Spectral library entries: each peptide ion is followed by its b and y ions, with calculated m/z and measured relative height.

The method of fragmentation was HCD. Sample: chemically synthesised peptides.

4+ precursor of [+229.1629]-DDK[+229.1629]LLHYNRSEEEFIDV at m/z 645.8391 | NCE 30
- 118.086 (int. 120) y1
- 233.113 (int. 280) y2
- 345.197 (int. 30) b1
- 346.197 (int. 10) y3
- 394.241 (int. 10) b6³⁺
- 460.224 (int. 20) b2
- 465.787 (int. 10) b4²⁺
- 522.329 (int. 60) b5²⁺
- 590.858 (int. 30) b6²⁺
- 610.669 (int. 30) b11³⁺
- 653.683 (int. 80) b12³⁺
- 696.697 (int. 659) b13³⁺
- 745.720 (int. 749) b14³⁺
- 746.053 (int. 999) y16³⁺
- 783.414 (int. 150) b15³⁺
- 821.757 (int. 340) b16³⁺
- 1044.542 (int. 100) b13²⁺
- 1118.076 (int. 70) b14²⁺
- 1118.576 (int. 100) y16²⁺

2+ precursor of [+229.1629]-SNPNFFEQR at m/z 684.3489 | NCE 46
- 175.119 (int. 679) y1
- 303.178 (int. 549) y2
- 317.202 (int. 480) b1
- 431.245 (int. 999) b2
- 528.298 (int. 100) b3
- 579.289 (int. 80) y4
- 642.341 (int. 679) b4
- 726.357 (int. 80) y5
- 789.409 (int. 180) b5
- 840.400 (int. 30) y6
- 936.478 (int. 30) b6
- 937.453 (int. 120) y7
- 1051.496 (int. 20) y8

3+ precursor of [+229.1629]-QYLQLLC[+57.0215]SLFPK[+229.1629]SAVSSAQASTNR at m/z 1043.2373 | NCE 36
- 120.081 (int. 130) immonium F
- 175.119 (int. 210) y1
- 358.229 (int. 450) b1
- 390.210 (int. 70) y3
- 477.242 (int. 80) y4
- 521.292 (int. 390) b2
- 548.279 (int. 70) y5
- 634.376 (int. 380) b3
- 676.337 (int. 40) y6
- 747.374 (int. 50) y7
- 762.435 (int. 649) b4
- 816.947 (int. 999) y14²⁺
- 834.406 (int. 90) y8
- 875.519 (int. 579) b5
- 890.481 (int. 290) y15²⁺
- 921.438 (int. 230) y9
- 947.023 (int. 60) y16²⁺
- 975.568 (int. 140) b12²⁺
- 988.603 (int. 390) b6
- 990.539 (int. 140) y17²⁺
- 1019.084 (int. 80) b13²⁺
- 1020.507 (int. 130) y10
- 1054.603 (int. 80) b14²⁺
- 1070.555 (int. 220) y18²⁺
- 1091.544 (int. 140) y11
- 1104.137 (int. 100) b15²⁺
- 1127.097 (int. 160) y19²⁺
- 1147.653 (int. 70) b16²⁺
- 1148.634 (int. 170) b7
- 1178.576 (int. 240) y12
- 1183.639 (int. 100) y20²⁺
- 1235.666 (int. 170) b8
- 1247.668 (int. 160) y21²⁺
- 1290.717 (int. 100) b19²⁺
- 1304.210 (int. 110) y22²⁺
- 1348.750 (int. 130) b9
- 1385.742 (int. 80) y23²⁺
- 1477.297 (int. 60) b23²⁺
- 1495.818 (int. 130) b10
- 1632.887 (int. 380) y14

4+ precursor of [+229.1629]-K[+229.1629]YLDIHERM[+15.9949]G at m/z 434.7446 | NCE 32
- 294.218 (int. 20) b1²⁺
- 323.142 (int. 120) y5²⁺
- 375.749 (int. 50) b2²⁺
- 379.176 (int. 10) y3
- 379.684 (int. 70) y6²⁺
- 410.253 (int. 10) b6³⁺
- 432.291 (int. 50) b3²⁺
- 453.268 (int. 10) b7³⁺
- 489.805 (int. 999) b4²⁺
- 508.218 (int. 70) y4
- 546.347 (int. 70) b5²⁺
- 645.277 (int. 20) y5

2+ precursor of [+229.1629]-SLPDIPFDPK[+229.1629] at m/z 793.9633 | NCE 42
- 317.202 (int. 490) b1
- 376.276 (int. 120) y1
- 430.286 (int. 240) b2
- 473.328 (int. 999) y2
- 588.355 (int. 20) y3
- 642.366 (int. 400) b4
- 755.450 (int. 40) b5
- 832.477 (int. 50) y5
- 1114.598 (int. 20) b8

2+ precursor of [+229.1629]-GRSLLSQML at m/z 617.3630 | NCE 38
- 132.102 (int. 220) y1
- 263.142 (int. 230) y2
- 322.208 (int. 70) b4²⁺
- 378.750 (int. 130) b5²⁺
- 422.266 (int. 210) b6²⁺
- 443.293 (int. 40) b2
- 486.295 (int. 999) b7²⁺
- 530.325 (int. 30) b3
- 551.816 (int. 300) b8²⁺
- 643.409 (int. 50) b4
- 756.493 (int. 70) b5
- 843.525 (int. 140) b6
- 971.584 (int. 220) b7
- 1102.624 (int. 20) b8